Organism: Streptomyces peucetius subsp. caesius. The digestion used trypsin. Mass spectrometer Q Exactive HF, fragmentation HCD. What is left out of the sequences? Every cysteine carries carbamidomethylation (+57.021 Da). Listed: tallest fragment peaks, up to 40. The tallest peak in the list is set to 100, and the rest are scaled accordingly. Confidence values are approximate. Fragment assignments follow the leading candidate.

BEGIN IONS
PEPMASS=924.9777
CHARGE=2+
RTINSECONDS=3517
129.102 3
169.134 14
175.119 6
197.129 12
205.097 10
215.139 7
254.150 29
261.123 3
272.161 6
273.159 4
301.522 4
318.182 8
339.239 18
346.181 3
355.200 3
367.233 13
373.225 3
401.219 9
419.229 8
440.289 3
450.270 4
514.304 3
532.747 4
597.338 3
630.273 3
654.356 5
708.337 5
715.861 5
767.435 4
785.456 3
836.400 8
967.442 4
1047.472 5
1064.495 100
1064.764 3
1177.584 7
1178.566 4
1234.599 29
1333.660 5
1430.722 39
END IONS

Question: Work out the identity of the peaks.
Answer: 169.134 is int. PV-CO, 175.119 is y1+, 197.129 is int. PV, 205.097 is b2+, 215.139 is int. LT, 254.150 is int. PVG, 272.161 is int. GLT, 318.182 is b3+, 346.181 is y3+, 355.200 is int. TPVG, 367.233 is int. PVGL, 401.219 is b4-H2O+, 419.229 is b4+, 532.747 is y11++, 597.338 is b6-H2O+, 654.356 is b7-H2O+, 708.337 is y7+, 715.861 is y15++, 785.456 is b8+, 836.400 is y9+, 967.442 is y10+, 1047.472 is y11-NH3+, 1064.495 is y11+, 1177.584 is y12+, 1234.599 is y13+, 1333.660 is y14+, 1430.722 is y15+

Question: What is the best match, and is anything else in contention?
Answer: FGLTPVGLPMGAGYAAGNR (99%)

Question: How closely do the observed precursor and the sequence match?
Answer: Calculated m/z: 924.9749; error: +3.0 ppm.

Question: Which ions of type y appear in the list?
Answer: y1, y3, y7, y9, y10, y11, y12, y13, y14 and y15.

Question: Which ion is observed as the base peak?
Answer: That peak, m/z 1064.495, is y11+: the last 11 residues (PMGAGYAAGNR), charge 1+.